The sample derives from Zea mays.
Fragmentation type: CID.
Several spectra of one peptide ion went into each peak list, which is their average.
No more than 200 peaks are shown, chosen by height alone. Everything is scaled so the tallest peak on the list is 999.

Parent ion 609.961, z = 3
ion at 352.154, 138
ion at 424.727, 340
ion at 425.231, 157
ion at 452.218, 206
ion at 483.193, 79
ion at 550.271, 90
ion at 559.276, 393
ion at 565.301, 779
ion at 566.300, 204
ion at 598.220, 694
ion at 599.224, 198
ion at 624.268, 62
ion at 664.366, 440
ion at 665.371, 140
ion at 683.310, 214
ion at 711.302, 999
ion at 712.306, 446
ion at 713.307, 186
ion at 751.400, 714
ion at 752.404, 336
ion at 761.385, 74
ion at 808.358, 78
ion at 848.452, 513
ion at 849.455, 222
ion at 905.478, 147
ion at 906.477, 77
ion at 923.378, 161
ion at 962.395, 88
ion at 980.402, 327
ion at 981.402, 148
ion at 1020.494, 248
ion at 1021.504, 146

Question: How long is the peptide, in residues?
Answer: The peptide is 16 residues long.

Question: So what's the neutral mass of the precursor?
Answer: Mass (neutral) 1826.861 Da, computed as (m/z − 1.00728) × 3.

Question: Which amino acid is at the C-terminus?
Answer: Arginine, i.e. R.

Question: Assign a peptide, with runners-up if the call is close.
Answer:
1. DVHMDLPN[Deamidated]GPSVINYR	very high

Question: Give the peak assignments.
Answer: 352.154 b(3), 424.727 y(7)^2+, 425.231 y(7)^2+ M+1, 452.218 y(3), 483.193 b(4), 550.271 y(10)-H2O^2+, 559.276 y(10)^2+, 565.301 y(4), 566.300 y(4) M+1, 598.220 b(5), 599.224 b(5) M+1, 664.366 y(5), 665.371 y(5) M+1, 683.310 a(6), 711.302 b(6), 712.306 b(6) M+1, 713.307 b(6) M+2, 751.400 y(6), 752.404 y(6) M+1, 808.358 b(7), 848.452 y(7), 849.455 y(7) M+1, 905.478 y(8), 906.477 y(8) M+1, 923.378 b(8), 962.395 b(9)-H2O, 980.402 b(9), 981.402 b(9) M+1, 1020.494 y(9), 1021.504 y(9) M+1

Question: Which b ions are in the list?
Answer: b3, b4, b5, b6, b7, b8 and b9.

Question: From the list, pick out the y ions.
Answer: y3, y4, y5, y6, y7, y8, y9 and y10.

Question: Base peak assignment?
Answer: m/z 711.302 is identified as b(6), representing the first 6 residues (DVHMDL), charge 1+.